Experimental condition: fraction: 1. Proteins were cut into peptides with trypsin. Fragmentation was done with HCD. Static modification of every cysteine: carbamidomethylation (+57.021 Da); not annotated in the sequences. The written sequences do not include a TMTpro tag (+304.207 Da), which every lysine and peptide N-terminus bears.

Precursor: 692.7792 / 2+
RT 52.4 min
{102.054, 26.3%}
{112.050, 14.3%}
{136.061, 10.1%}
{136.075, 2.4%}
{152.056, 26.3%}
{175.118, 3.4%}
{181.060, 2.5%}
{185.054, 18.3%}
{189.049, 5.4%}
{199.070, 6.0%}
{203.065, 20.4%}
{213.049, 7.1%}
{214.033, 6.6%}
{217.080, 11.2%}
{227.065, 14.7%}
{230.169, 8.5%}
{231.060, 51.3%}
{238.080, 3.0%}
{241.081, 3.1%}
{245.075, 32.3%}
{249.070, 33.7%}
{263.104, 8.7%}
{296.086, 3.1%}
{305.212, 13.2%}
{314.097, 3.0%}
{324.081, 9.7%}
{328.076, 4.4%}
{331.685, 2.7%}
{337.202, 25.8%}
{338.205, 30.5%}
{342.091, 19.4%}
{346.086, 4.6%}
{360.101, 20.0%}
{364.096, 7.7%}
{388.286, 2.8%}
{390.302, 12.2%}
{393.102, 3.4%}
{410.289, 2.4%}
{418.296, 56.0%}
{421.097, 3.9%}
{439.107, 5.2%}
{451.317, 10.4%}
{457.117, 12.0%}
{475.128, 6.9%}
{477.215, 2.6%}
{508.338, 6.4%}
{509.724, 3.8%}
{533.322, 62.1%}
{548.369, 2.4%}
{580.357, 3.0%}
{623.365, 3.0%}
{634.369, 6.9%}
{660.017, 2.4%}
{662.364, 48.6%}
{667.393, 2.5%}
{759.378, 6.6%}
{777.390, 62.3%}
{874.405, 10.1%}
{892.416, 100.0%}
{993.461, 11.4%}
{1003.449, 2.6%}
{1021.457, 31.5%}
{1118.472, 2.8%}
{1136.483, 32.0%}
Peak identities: 249.07 [y2+], 364.10 [y3+], 418.30 [b1+], 533.32 [b2+], 662.36 [b3+], 777.39 [b4+], 892.42 [b5+], 1021.46 [b6+], 1136.48 [b7+], 231.06 [y2-H2O+], 346.09 [y3-H2O+], 475.13 [y4-H2O+], 759.38 [b4-H2O+], 874.41 [b5-H2O+], 1003.45 [b6-H2O+], 1118.47 [b7-H2O+], 390.30 [a1+], 634.37 [a3+], 993.46 [a6+], 217.08 [int(DE-CO)], 227.07 [int(DE-H2O)], 245.08 [int(DE)], 342.09 [int(DED-H2O)], 360.10 [int(DED)], 102.05 [immonium E], 305.21 [tag ion]
Putative peptide: LDEDDEDDD (confident, 99%)
Chemical formula: C48[13C]7H82N10[15N]2O29; Calculated mass: 1383.5486 Da; Matched intensity: 70%; Measured neutral mass: 1383.544 Da